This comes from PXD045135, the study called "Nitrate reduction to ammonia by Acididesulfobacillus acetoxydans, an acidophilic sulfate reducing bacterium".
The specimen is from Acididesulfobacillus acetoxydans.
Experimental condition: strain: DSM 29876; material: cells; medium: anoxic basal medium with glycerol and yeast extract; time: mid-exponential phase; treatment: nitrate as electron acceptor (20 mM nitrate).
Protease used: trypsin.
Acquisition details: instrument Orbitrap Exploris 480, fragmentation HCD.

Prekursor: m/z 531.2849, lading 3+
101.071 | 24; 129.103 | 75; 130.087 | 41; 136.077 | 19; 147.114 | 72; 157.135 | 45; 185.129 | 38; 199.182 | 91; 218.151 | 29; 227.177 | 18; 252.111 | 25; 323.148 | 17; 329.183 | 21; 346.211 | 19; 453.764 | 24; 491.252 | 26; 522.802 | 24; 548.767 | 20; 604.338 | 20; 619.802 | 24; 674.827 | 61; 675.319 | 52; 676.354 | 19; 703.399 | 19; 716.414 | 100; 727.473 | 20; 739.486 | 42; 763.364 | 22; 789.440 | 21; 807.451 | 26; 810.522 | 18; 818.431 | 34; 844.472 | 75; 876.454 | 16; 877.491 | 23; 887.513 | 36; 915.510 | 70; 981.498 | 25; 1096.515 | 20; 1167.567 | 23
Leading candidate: TTTTANLGTGLASAGQK
Probability: 0.60
Next best: AYAGKPVMEGQIQAK via the M+1 peak - 0.05
Another sequence also explains some of the peaks.
Measured neutral mass: 1590.833 Da
Ions assigned under the best match:
101.071 | 24 = Imm-Q; 129.103 | 75 = y1-H2O; 130.087 | 41 = y1-NH3; 136.077 | 19 = none; 147.114 | 72 = y1; 157.135 | 45 = none; 185.129 | 38 = none; 199.182 | 91 = none; 218.151 | 29 = none; 227.177 | 18 = none; 252.111 | 25 = none; 323.148 | 17 = none; 329.183 | 21 = y7-NH3^2; 346.211 | 19 = none; 453.764 | 24 = none; 491.252 | 26 = none; 522.802 | 24 = none; 548.767 | 20 = none; 604.338 | 20 = none; 619.802 | 24 = none; 674.827 | 61 = none; 675.319 | 52 = none; 676.354 | 19 = none; 703.399 | 19 = none; 716.414 | 100 = none; 727.473 | 20 = none; 739.486 | 42 = none; 763.364 | 22 = none; 789.440 | 21 = none; 807.451 | 26 = none; 810.522 | 18 = none; 818.431 | 34 = none; 844.472 | 75 = none; 876.454 | 16 = none; 877.491 | 23 = none; 887.513 | 36 = none; 915.510 | 70 = none; 981.498 | 25 = none; 1096.515 | 20 = none; 1167.567 | 23 = none
Likely interfering peptide: ALIRFDQAK (2+, m/z 531.31): b2 at 185.13, y2 at 218.15, y3 at 346.21, b6 at 716.41, b7 at 844.47, y7 at 877.49, b8 at 915.51